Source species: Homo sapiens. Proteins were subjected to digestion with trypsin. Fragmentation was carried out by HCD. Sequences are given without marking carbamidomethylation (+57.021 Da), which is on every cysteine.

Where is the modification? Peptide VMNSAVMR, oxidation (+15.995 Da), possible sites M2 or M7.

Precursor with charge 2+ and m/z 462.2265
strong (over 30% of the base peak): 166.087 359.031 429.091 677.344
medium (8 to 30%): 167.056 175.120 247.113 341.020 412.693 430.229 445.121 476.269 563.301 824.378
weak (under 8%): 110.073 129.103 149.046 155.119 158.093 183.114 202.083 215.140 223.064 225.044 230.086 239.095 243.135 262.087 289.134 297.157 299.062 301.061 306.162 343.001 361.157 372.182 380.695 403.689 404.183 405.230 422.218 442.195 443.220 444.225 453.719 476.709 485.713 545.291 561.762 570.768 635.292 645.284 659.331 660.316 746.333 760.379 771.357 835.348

Modified at M2: VM[+15.9949]NSAVMR. Localization to M2 is in line with b2 at 247.113, y5 at 563.301 and y6 at 677.344; localization to M7 is not.

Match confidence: 0.99
Peak labels: 175.120 y1, 306.162 y2, 405.230 y3, 476.269 y4, 563.301 y5, 677.344 y6, 824.378 y7, 412.693 y7²⁺, 247.113 b2, 361.157 b3, 158.093 y1-NH3, 289.134 y2-NH3, 545.291 y5-H2O, 659.331 y6-H2O, 660.316 y6-NH3, 760.379 y7-CH4SO, 380.695 y7-CH4SO²⁺, 403.689 y7-H2O²⁺, 404.183 y7-NH3²⁺, 183.114 b2-CH4SO, 297.157 b3-CH4SO, 430.229 prec-CH4SO²⁺, 453.719 prec-NH3²⁺